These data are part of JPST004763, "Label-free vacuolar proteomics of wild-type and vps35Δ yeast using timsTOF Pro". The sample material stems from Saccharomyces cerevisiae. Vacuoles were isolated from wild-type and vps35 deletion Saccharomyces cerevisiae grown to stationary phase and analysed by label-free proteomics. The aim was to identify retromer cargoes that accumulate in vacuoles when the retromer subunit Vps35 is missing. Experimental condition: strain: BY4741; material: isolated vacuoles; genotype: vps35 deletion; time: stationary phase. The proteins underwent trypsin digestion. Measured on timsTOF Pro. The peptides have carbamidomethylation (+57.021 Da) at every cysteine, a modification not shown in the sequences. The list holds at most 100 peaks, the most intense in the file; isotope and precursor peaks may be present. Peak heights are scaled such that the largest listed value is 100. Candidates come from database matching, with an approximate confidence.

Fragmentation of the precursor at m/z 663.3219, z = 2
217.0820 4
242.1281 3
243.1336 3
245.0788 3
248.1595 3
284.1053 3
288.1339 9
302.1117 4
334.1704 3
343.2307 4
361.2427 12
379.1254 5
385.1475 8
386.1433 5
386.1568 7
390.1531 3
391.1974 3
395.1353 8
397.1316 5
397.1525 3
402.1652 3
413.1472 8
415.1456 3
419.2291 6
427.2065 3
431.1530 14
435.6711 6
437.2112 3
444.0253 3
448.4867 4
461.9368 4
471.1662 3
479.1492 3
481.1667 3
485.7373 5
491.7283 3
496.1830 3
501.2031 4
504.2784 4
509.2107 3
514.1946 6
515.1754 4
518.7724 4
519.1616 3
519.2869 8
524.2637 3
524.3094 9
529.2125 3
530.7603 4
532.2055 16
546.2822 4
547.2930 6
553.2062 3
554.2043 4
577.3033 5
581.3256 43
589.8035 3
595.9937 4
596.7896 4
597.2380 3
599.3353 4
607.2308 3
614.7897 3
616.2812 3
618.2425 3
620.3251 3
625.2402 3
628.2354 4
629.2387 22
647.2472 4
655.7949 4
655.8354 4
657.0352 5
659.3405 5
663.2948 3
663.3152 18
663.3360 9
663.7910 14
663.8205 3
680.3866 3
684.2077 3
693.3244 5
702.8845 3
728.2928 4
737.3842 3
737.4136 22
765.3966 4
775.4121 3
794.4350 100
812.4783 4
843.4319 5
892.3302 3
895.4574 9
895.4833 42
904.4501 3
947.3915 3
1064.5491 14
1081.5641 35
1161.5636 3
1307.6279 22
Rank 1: EDWTGGVGYITK
ID confidence: 0.99
Mods: none
Calculated monoisotopic mass: 1324.6299 Da
Precursor error: -0.5 ppm
Share of listed intensity explained: 52%
Backbone bonds with an ion: 9 of 11
Protein: NADH-cytochrome b5 reductase 1 (CBR1, P38626)
Position in protein: 219-230
Taxon: Saccharomyces cerevisiae
Measured neutral mass: 1324.629 Da
Order taken from the database: E1-D2, T11-K12
Fragment ions:
217.0820,a2
245.0788,b2
248.1595,y2
288.1339,internal WT
302.1117,internal DW
343.2307,y3-H2O
361.2427,y3
413.1472,b3-H2O
431.1530,b3
514.1946,b4-H2O
524.3094,y4
532.2055,b4
581.3256,y5
628.2354,b6-H2O
663.3152,prec 2+
663.8205,prec 2+ iso1
680.3866,y6
737.4136,y7
794.4350,y8
895.4833,y9
947.3915,b9-H2O
1064.5491,y10-NH3
1081.5641,y10